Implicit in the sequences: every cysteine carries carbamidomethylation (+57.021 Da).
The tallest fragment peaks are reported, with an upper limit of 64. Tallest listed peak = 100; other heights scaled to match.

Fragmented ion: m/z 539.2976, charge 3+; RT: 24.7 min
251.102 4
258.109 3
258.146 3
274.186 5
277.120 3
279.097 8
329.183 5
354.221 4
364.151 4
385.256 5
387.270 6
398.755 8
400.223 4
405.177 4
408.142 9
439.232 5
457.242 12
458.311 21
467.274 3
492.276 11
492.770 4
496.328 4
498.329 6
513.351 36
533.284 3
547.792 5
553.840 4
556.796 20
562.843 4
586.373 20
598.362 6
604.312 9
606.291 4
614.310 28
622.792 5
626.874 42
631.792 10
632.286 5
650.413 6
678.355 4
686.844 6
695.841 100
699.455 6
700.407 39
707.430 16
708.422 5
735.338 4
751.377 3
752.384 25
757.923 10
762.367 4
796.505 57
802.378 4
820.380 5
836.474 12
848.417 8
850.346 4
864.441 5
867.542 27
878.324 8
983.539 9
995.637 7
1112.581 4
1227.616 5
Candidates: {"TDFGAEKAPLQAIVR": "very strong, 99%"}
Modifications: none
Molecular formula: C72H118N20O22
Precursor error: -1.2 ppm
Matched intensity: 40%
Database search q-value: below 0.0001
Protein's organism: Myxococcus xanthus
Order not shown by the fragments: V14-R15
Matched peaks:
* 274.19 = y2
* 387.27 = y3
* 458.31 = y4
* 586.37 = y5
* 699.46 = y6
* 796.51 = y7
* 398.76 = y7^2
* 867.54 = y8
* 995.64 = y9
* 498.33 = y9^2
* 562.84 = y10^2
* 598.36 = y11^2
* 626.87 = y12^2
* 700.41 = y13^2
* 467.27 = y13^3
* 757.92 = y14^2
* 364.15 = b3
* 820.38 = b8
* 553.84 = y10-18^2
* 802.38 = b8-18
* 258.11 = GAE internal
* 329.18 = AEK internal
* 405.18 = FGAE internal

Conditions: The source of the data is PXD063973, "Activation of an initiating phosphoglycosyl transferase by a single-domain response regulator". Species of origin: Myxococcus xanthus DK 1622. The study asks how the phosphorylated single-domain response regulator EpsW activates exopolysaccharide biosynthesis in Myxococcus xanthus. It compares whole-cell proteomes of an epsW deletion mutant and wild type, and uses MiniTurbo proximity labelling (mTurbo-EpsW versus an sfGFP-mTurbo control) in wild type, difE and difD difG mutant backgrounds to find EpsW interaction partners. The sample: strain: DK1622 background; material: cells. Digest: trypsin. Fragmentation: HCD; instrument: Orbitrap Exploris 480.